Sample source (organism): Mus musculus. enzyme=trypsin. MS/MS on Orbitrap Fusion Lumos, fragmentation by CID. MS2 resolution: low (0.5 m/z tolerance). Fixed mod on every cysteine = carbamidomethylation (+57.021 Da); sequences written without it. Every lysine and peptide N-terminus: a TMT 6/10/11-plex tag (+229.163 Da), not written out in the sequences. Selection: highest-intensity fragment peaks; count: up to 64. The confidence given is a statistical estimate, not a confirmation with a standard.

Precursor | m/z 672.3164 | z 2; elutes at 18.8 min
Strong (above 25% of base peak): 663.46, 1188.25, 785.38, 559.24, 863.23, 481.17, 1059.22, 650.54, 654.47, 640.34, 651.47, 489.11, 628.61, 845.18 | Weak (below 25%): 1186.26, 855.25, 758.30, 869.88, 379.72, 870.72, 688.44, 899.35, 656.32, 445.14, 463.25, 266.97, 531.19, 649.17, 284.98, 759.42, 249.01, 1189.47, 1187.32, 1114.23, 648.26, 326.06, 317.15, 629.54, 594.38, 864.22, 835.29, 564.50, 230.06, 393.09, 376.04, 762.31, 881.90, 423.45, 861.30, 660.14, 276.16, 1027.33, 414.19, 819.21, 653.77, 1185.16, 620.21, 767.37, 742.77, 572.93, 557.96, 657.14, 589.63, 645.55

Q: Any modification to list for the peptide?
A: None.

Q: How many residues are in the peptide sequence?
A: Length: 11 residues.

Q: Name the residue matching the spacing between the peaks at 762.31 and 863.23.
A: gap=100.92; residue=threonine (T); residue mass=101.05

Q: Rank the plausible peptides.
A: SGDGESTPVEH
Certainty: 98%

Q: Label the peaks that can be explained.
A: prec-H2O++ = 663.46; b_7 = 863.23; y_4 = 481.17; b_3 = 489.11; b_7-H2O = 845.18; y_8 = 855.25; y_2-H2O = 266.97; y_2 = 284.98; y_6-H2O++ = 326.06; b_1 = 317.15; b_7 isotope = 864.22; a_7 = 835.29; b_6 = 762.31; y_10 = 1027.33

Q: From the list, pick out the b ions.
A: b1, b3, b6 and b7.

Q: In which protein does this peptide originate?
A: Cytoplasmic FMR1-interacting protein 1 (Cyfip1, Q7TMB8), residues 1228 to 1238.

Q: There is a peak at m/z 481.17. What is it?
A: m/z: 481.17 | Ion: y_4 | Description: the last 4 residues (PVEH), charge 1+

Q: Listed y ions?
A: y2, y4, y8 and y10.